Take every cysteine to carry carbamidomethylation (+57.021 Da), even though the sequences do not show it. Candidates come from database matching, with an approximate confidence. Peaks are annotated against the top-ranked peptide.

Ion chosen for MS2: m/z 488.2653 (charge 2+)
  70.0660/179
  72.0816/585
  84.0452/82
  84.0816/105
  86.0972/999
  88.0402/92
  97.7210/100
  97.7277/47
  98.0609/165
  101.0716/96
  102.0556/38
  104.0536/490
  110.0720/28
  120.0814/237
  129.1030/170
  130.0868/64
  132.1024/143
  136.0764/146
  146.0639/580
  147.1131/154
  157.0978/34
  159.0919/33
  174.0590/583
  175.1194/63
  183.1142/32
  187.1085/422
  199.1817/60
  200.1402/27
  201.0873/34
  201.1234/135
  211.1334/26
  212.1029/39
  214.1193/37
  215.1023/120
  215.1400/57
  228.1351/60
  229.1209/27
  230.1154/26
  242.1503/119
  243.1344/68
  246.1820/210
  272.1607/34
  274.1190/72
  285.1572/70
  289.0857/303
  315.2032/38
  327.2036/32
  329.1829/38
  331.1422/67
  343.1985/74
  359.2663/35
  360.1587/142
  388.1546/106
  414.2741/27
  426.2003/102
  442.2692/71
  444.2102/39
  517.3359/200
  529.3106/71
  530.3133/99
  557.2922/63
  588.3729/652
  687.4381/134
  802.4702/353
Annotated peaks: 86.0972 imm(L/I), 588.3729 y6+, 72.0816 imm(V), 174.0590 b1+, 146.0639 a1+, 104.0536 imm(M), 187.1085 internal DV-CO, 802.4702 y8+, 289.0857 b2+, 246.1820 y2+, 517.3359 y5+, 129.1030 y1-H2O+, 147.1131 y1+, 360.1587 a3+, 687.4381 y7+, 215.1023 internal DV, 388.1546 b3+, 84.0816 imm(K-NH3), 88.0402 imm(D), 343.1985 internal ASAI, 130.0868 y1-NH3+, 212.1029 internal ASA-H2O, 329.1829 internal VASA, 359.2663 y3+, 272.1607 internal SAI, 230.1154 internal ASA
Shortlist:
  [Acetyl]-MDVASAIVK | 0.99
Modifications: acetylation on the N-terminus; Monoisotopic mass: 974.5107 Da; Precursor mass error: +5.5 ppm; Explained intensity: 70%; Bonds covered: 7 of 8; Neutral mass: 974.516 Da

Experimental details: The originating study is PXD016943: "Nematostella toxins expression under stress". Organism: Nematostella vectensis. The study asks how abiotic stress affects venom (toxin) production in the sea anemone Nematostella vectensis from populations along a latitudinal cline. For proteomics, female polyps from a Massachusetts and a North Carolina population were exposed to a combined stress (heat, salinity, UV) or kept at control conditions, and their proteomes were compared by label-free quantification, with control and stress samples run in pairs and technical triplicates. Sample details: material: whole polyps (3 females pooled); strain: North Carolina population; treatment: control (20 °C, normal conditions). Proteins were cut into peptides with trypsin. Acquired on Q Exactive with HCD.